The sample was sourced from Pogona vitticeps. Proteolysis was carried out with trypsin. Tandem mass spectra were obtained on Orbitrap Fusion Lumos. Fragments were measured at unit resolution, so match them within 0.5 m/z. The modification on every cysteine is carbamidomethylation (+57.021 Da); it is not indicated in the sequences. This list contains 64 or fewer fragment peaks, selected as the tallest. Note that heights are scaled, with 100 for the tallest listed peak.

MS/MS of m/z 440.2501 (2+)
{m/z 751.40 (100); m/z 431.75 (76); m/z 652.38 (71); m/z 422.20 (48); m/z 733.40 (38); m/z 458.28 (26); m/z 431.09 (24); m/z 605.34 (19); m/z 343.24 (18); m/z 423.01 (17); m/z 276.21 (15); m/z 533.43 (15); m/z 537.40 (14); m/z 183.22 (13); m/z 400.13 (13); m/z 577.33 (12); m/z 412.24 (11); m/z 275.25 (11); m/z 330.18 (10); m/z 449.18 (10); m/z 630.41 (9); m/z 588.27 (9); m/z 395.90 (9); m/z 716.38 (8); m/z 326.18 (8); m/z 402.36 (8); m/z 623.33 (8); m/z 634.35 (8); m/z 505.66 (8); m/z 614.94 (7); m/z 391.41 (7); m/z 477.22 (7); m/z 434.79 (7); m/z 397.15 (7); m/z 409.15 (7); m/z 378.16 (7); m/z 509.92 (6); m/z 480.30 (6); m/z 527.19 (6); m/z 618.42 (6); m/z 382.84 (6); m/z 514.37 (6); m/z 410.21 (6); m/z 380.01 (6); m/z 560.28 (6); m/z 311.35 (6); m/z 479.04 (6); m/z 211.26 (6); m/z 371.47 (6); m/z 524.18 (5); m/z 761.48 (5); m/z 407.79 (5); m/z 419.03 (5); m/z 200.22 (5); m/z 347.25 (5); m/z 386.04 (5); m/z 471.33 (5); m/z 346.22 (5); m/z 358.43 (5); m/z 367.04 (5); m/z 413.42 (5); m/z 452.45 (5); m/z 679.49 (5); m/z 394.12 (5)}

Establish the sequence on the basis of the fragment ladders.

A neutral mass of 878.486 Da follows from the precursor at m/z 440.2501 with charge 2+.

y-ion ladder, read starting at the C-terminus, from H2O plus a proton (19.018):
y2 275.25: +256.23 = tentatively K/Q + K/Q
y3 422.20: +146.95 = F
y4 537.40: +115.20 = D
y5 652.38: +114.98 = D
y6 751.40: +99.02 = V
Subtract the last y ion from the whole peptide (MH+): 128.09 = K/Q

b series (read from the N-terminus; start 1.007, a proton):
b? 343.24: +342.23 = possibly R + W
b? 458.28: +115.04 = D
b? 605.34: +147.06 = F
b? 733.40: +128.06 = K/Q
From the last b ion to the whole peptide (MH+, less water): 128.08 = K/Q

Record: peptide KVDDFKK, matched; mass 878.486 Da, calculated. Telling K from Q takes more than these masses.

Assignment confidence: 0.99
Identified fragments:
- y6, 751.40
- y5, 652.38
- y3, 422.20
- b6, 733.40
- b4, 458.28
- b5, 605.34
- b3, 343.24
- y3 13C, 423.01
- y4, 537.40
- a5, 577.33
- y2, 275.25
- b5-NH3, 588.27
- b6-NH3, 716.38
- b3-NH3, 326.18
- y5-H2O, 634.35
- b2-NH3, 211.26
- a2, 200.22